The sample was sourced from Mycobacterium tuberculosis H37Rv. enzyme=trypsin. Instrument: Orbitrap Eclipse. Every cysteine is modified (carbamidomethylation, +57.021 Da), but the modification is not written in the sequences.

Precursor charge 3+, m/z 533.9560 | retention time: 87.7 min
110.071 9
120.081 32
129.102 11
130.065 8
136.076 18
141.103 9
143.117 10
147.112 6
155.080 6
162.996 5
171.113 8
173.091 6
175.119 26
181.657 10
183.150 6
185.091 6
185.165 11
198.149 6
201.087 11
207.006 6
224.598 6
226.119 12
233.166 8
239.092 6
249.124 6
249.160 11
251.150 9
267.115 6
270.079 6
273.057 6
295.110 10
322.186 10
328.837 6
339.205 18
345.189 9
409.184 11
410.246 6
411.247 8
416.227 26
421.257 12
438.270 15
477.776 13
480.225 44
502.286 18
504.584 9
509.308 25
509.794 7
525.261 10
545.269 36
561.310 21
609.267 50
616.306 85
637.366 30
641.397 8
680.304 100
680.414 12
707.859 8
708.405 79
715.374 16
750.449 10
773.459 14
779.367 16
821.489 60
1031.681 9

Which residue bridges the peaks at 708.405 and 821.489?
gap=113.084; residue=leucine or isoleucine (L/I); residue mass=113.084

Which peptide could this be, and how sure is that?
APQIVAGALVAEASM(ox)R (near certain, 99%)

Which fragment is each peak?
a2 (141.103), VA-28 internal (143.117), VA internal (171.113), AE-28 internal (173.091), y1 (175.119), AE internal (201.087), PQ internal (226.119), PQI internal (339.205), y3-64 (345.189), y3 (409.184), y4-64 (416.227), PQIV internal (438.270), y4 (480.225), b5 (509.308), y5-64 (545.269), y5 (609.267), y6-64 (616.306), b7 (637.366), y6 (680.304), a8 (680.414), b8 (708.405), y7-64 (715.374), y7 (779.367), b9 (821.489)

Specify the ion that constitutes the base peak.
The ion y6 accounts for m/z 680.304: the last 6 residues (AEASMR), charge 1+.

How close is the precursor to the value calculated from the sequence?
m/z calculated: 533.9556. Resulting error: +0.7 ppm.